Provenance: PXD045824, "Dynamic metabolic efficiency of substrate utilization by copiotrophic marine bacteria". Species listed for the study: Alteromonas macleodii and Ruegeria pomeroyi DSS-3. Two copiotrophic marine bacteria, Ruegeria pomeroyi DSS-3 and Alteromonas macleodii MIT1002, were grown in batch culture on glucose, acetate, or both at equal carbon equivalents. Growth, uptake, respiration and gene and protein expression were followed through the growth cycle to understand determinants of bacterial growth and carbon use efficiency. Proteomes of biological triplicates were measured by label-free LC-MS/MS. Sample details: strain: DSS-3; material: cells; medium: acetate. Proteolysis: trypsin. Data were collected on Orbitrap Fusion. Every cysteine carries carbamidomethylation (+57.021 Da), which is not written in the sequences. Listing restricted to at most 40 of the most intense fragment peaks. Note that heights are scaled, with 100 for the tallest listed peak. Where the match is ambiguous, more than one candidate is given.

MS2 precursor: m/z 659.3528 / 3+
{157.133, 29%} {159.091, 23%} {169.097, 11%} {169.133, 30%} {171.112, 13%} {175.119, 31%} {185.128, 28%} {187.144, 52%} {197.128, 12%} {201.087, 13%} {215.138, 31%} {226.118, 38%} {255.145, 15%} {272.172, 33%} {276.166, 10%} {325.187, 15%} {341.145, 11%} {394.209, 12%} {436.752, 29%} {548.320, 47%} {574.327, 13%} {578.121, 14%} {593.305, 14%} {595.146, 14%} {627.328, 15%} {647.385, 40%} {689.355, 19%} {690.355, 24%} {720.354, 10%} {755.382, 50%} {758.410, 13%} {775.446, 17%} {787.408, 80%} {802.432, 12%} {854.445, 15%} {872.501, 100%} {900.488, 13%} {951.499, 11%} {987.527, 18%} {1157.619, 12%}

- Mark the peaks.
  171.112 int VA; 175.119 y1; 187.144 a2; 197.128 b2-H2O; 215.138 b2; 226.118 int PQ; 255.145 y2-NH3; 272.172 y2; 325.187 int PQV; 341.145 int DPQ; 436.752 y7²⁺; 548.320 y4; 647.385 y5; 720.354 b7; 758.410 y6-NH3; 775.446 y6; 872.501 y7; 987.527 y8; 1157.619 y10

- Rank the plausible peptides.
  TLVGSDFVAVDPQVYIPR
Certainty: high
Likely interfering peptide: ALLAEAGLPNGFETTLHLPPPSYAR [z=4] - 185.128 b2; 593.305 y5; 690.355 y6; 787.408 y7; 900.488 y8